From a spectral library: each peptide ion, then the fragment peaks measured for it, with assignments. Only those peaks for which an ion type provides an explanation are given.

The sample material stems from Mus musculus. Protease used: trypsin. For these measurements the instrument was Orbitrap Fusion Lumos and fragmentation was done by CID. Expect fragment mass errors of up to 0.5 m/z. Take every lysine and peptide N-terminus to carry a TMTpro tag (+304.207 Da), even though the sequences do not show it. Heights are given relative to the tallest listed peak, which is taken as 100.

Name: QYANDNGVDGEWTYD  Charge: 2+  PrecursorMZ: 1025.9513
[398.11, 12] y_3
[433.09, 24] b_1
[434.27, 5] b_1 13C
[584.16, 40] y_4
[585.15, 17] y_4 13C
[596.34, 16] b_2
[597.31, 6] b_2 13C
[667.40, 23] b_3
[668.37, 8] b_3 13C
[752.16, 8] y_6-H2O
[770.29, 5] y_6
[781.46, 12] b_4
[782.46, 6] b_4 13C
[878.28, 100] b_5-H2O
[885.36, 25] y_7
[896.39, 11] b_5
[1010.47, 21] b_6
[1011.54, 16] b_6 13C
[1166.45, 46] b_8
[1281.65, 16] b_9
[1467.78, 51] b_11
[1653.89, 27] b_12
Est. probability: 0.99

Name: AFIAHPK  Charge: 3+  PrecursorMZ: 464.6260
[274.71, 14] y_2++
[343.19, 9] y_3++
[354.16, 3] b_4++
[422.73, 78] b_5++
[451.20, 8] y_1
[523.14, 3] b_2
[548.26, 100] y_2
[549.18, 14] y_2 13C
[636.29, 6] b_3
[637.29, 1] b_3 13C
[707.29, 54] b_4
[708.31, 9] b_4 13C
[844.35, 6] b_5
Est. probability: 0.95